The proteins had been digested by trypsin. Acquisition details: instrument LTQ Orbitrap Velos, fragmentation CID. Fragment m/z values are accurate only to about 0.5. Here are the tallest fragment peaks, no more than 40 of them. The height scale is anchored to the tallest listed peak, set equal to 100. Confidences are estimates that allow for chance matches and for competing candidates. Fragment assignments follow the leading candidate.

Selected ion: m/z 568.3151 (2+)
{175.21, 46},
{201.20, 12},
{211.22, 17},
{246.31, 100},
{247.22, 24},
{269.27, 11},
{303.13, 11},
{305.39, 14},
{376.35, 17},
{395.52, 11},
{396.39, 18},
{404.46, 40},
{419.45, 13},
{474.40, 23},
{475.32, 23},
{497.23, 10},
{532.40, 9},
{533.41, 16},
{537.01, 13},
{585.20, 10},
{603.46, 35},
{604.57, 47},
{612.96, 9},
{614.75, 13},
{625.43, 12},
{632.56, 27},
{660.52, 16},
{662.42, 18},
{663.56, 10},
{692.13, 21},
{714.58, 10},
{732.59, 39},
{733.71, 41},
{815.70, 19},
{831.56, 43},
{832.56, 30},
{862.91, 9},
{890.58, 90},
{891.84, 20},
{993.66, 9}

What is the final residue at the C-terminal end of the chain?
Arginine (R).

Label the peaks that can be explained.
175.21: y_1
246.31: y_2
376.35: a_1
404.46: b_1
474.40: y_4
533.41: b_2
603.46: y_5
662.42: b_3
663.56: b_3 isotope
732.59: y_6
890.58: b_5

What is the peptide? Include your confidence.
[iTRAQ8plex]-VEEVEAR
Probability correct: 90%

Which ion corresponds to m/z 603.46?
Ion: y_5. m/z: 603.46. Corresponds to the last 5 residues (EVEAR), charge 1+.

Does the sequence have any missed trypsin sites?
The peptide contains none.

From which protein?
5'-AMP-activated protein kinase catalytic subunit alpha-2 (Prkaa2, Q09137, Rattus norvegicus), residues 111 to 117.

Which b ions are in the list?
b1, b2, b3 and b5.